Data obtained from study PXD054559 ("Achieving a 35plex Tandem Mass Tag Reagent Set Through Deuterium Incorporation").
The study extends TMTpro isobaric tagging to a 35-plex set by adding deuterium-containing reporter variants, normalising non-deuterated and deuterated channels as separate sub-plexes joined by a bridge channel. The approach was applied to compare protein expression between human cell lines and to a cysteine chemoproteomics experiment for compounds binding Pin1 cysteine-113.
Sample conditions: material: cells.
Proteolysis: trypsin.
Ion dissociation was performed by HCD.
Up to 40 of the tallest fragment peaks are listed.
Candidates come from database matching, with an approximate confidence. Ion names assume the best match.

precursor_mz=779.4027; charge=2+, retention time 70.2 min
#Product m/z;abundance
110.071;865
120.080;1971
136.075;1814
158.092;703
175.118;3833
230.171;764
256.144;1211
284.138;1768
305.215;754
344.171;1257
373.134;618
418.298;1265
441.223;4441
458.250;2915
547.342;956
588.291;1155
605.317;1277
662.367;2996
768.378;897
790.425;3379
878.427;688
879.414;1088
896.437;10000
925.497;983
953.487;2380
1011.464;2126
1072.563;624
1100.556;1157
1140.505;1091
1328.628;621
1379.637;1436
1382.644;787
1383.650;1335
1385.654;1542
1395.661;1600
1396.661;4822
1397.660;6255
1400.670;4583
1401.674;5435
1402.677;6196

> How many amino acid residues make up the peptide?
9 residues.

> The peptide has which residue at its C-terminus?
The residue is arginine (R).

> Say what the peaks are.
y1 +R: 175.118
y3 +PW: 458.250
y4 +F: 605.317
y5 +Y: 768.378
y6 +Q: 896.437
y7 +D: 1011.464
y8 +E: 1140.505
b1 +[TMTpro]-L: 418.298
b2 +E: 547.342
b3 +D: 662.367
b4 +Q: 790.425
b5 +Y: 953.487
b6 +F: 1100.556
y1-17: 158.092
y2-17: 344.171
y3-17: 441.223
y4-17: 588.291
y6-17: 879.414
a5: 925.497
a6: 1072.563
int(PW-28): 256.144
int(PW): 284.138
int(EDQ): 373.134
Imm-F: 120.080
Imm-Y: 136.075
tag ion: 305.215

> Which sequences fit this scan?
1) [TMTpro]-LEDQYFPWR [almost certain, 99%]

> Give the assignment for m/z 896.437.
mz=896.437; ion=y6; description=the last 6 residues (QYFPWR), charge 1+

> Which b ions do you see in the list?
b1, b2, b3, b4, b5 and b6.